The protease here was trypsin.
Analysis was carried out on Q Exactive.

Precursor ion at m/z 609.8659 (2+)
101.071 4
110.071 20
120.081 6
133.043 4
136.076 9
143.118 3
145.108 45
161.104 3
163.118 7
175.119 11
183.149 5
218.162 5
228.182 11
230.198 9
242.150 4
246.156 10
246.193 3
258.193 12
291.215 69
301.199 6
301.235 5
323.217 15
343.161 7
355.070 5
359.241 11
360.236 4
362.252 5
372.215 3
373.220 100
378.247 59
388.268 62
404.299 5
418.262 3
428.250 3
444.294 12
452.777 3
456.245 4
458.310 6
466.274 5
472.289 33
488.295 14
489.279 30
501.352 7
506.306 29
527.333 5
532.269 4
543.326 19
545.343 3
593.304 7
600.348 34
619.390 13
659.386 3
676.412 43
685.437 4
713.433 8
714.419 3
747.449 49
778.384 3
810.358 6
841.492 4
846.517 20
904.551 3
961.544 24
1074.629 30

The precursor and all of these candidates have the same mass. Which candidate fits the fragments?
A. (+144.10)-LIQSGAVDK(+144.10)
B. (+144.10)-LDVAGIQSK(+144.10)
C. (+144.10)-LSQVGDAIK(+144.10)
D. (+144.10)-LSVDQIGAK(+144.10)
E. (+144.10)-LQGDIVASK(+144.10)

Candidate B, (+144.10)-LDVAGIQSK(+144.10). Compare the matched b and y ions: 4 for A, 15 for B, 4 for C, 5 for D and 5 for E.

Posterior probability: 0.99
Ion assignments:
  101.071 immonium Q
  145.108 intact tag
  230.198 a1
  242.150 internal IQ
  258.193 b1
  291.215 y1
  343.161 internal DVAG
  360.236 y2-H2O
  373.220 b2
  378.247 y2
  444.294 a3
  472.289 b3
  488.295 y3-H2O
  489.279 y3-NH3
  506.306 y3
  543.326 b4
  600.348 b5
  619.390 y4
  659.386 y5-NH3
  676.412 y5
  685.437 a6
  713.433 b6
  747.449 y6
  841.492 b7
  846.517 y7
  961.544 y8